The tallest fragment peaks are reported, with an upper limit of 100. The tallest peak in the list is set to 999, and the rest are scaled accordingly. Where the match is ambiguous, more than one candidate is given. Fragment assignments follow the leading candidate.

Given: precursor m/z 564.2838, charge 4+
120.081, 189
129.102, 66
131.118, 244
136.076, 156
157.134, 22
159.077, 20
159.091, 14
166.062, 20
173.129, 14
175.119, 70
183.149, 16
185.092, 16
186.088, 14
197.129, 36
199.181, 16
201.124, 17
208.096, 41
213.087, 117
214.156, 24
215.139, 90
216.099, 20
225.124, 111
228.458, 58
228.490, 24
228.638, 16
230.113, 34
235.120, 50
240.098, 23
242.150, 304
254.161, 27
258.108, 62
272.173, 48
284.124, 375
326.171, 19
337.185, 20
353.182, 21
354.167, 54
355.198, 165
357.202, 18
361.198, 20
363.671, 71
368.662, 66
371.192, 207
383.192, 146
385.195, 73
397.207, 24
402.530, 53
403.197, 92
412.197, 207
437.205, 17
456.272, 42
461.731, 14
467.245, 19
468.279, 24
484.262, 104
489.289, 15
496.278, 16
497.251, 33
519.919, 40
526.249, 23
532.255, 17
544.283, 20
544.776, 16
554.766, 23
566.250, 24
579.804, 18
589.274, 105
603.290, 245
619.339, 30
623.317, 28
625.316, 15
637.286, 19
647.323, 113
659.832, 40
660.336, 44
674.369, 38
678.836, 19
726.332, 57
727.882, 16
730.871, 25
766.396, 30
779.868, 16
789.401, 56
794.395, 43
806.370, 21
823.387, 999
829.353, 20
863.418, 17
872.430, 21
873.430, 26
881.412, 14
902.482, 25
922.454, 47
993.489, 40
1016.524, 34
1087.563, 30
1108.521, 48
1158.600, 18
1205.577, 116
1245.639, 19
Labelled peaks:
* 175.119 = y1
* 489.289 = y3
* 674.369 = y5
* 789.401 = y6
* 902.482 = y7
* 1016.524 = y8
* 1087.563 = y9
* 544.283 = y9 2+
* 1158.600 = y10
* 579.804 = y10 2+
* 1245.639 = y11
* 623.317 = y11 2+
* 730.871 = y13 2+
* 385.195 = b3
* 484.262 = b4
* 647.323 = b5
* 794.395 = b6
* 881.412 = b7
* 678.836 = y12-NH3 2+
* 863.418 = b7-H2O
* 357.202 = a3
* 766.396 = a6
* 120.081 = immonium F
* 136.076 = immonium Y
* 159.091 = immonium W
Possible sequences:
* RNNVYFSQSAANLDNAWKR [very high, 99%]
Theoretical neutral mass: 2253.1039 Da; Intensity explained: 18%; Backbone bonds with an ion: 14 of 18; Taxon: Homo sapiens; Observed mass: 2253.106 Da; Order taken from the database: R1-N3, N15-A16, W17-K18

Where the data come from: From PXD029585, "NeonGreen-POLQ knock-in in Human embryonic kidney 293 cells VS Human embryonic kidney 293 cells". The sample was obtained from Homo sapiens. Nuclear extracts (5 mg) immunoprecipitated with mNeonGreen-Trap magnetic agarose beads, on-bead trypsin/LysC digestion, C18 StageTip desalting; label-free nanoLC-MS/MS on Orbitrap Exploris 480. Recorded for this sample: strain: HEK-293T; material: nuclear extract; extract: mNeonGreen-Trap immunoprecipitation. Digestion protease: trypsin. Fragment spectra were generated by HCD and measured on Orbitrap Exploris 480.